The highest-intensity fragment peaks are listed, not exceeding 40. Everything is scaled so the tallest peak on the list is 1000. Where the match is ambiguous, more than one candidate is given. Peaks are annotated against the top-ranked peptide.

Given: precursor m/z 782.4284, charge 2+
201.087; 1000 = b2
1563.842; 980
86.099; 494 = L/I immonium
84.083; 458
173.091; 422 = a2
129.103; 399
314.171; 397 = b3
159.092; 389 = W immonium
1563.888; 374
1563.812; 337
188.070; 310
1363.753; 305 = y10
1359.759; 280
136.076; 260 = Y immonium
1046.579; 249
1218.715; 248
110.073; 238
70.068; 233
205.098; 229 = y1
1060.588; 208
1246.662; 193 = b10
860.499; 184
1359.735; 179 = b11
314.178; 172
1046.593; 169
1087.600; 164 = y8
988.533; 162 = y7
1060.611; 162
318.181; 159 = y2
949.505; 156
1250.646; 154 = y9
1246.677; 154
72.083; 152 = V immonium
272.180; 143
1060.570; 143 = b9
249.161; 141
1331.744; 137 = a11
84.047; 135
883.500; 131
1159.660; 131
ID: AELYVERAKWLW (confidence 99%)
Precursor error: +11.3 ppm | Intensity explained: 45% | Source protein: Serine/threonine-protein kinase ATR (ATR, Q13535) | Location: 1953-1964 | Observed mass: 1562.842 Da | Stretches of unproven order: A1-E2, E6-K9

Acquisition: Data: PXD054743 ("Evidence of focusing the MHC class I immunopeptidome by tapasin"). The biological material was derived from Homo sapiens. Conditions of this sample: strain: LCL 721.220; material: B-lymphoblast cell line; genotype: HLA-B*44:02 with tapasin; extract: MHC class I immunoaffinity purified peptides, acid eluted; fraction: 7. The peptides were not produced by a protease digestion step. The peptides were measured on TripleTOF 5600.